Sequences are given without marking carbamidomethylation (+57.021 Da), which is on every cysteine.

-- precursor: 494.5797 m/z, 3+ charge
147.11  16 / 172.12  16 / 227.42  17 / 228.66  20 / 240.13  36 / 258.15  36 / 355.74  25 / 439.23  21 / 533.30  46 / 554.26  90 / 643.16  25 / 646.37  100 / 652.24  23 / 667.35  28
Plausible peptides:
#1 LAS[+79.9663]GGADLALGSIEK - good, 90%
Modifications: phosphorylation on S3; Chemical formula: C60H105N16O25P; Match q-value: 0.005; Source protein: Perilipin-1 (PLIN1, O60240); Position in protein: 172-186; Species: Homo sapiens; Precursor neutral mass: 1480.717 Da; Order not shown by the fragments: L1-D7, L8-A9, G11-E14
Annotated peaks:
- y1, 147.11
- y5, 533.30
- y6, 646.37
- b7, 652.24
- y2-H2O, 258.15
- b6-H3PO4, 439.23
- b7-H3PO4, 554.26
- b8-H3PO4, 667.35

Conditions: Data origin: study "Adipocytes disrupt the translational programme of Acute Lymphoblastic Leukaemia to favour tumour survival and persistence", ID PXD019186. Sample source (organism): Homo sapiens. Experimental condition: strain: Nalm-6; material: leukaemia cells isolated from co-culture; health: acute lymphoblastic leukaemia; medium: RPMI 1640 with 10% FBS; extract: phosphopeptides (TiO2 enrichment). Proteins were digested with trypsin. Mass spectrometer used: Q Exactive.